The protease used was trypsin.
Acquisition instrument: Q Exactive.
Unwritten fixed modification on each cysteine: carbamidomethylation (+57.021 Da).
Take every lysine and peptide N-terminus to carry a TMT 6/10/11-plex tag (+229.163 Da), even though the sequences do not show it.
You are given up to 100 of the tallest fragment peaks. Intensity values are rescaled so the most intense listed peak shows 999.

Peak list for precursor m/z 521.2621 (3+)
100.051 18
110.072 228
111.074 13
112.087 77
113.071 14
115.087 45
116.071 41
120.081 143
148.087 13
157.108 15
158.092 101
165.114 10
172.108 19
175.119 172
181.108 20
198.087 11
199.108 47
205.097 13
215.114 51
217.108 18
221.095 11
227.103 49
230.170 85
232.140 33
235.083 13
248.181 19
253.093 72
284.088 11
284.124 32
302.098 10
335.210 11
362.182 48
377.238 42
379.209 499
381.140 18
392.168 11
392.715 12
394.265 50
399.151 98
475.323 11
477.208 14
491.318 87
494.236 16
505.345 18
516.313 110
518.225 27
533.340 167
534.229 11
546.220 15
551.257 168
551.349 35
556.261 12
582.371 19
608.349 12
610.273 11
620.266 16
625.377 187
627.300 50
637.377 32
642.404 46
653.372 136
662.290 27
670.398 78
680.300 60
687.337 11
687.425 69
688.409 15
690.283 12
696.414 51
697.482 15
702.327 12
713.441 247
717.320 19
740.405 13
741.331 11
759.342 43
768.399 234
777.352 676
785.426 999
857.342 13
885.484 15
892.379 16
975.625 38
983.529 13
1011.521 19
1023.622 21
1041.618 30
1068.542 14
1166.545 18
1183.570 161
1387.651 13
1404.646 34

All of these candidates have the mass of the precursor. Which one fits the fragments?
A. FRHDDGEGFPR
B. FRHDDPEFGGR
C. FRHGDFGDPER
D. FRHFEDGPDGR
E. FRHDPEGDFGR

Answer: E

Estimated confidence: almost certain
Peak assignments:
b4+: 785.43
y7+: 777.35
y3+: 379.21
b4-NH3+: 768.40
immonium H: 110.07
y1+: 175.12
y5+: 551.26
b2+: 533.34
b8+: 1183.57
immonium F: 120.08
b3-NH3+: 653.37
b2-NH3+: 516.31
y1-NH3+: 158.09
int DPEG: 399.15
tag ion: 230.17
b3+: 670.40
immonium R-NH3: 112.09
int HD: 253.09
y6+: 680.30
y2-NH3+: 215.11
int PE: 227.10
y3-NH3+: 362.18
int PE-CO: 199.11
a3+: 642.40
y7-H2O+: 759.34
b1+: 377.24
y2+: 232.14
int PEG: 284.12
y6-H2O+: 662.29
b6+: 1011.52
b8-NH3+: 1166.55
a2+: 505.35
y4+: 494.24
y8+: 892.38
y1-H2O+: 157.11
int PEGDF: 546.22
b7+: 1068.54
y4-NH3+: 477.21
int FG: 205.10
a6+: 983.53
b10+: 1387.65
immonium H M+1: 111.07
int EGD-H2O: 284.09
y5-NH3+: 534.23
int EGD: 302.10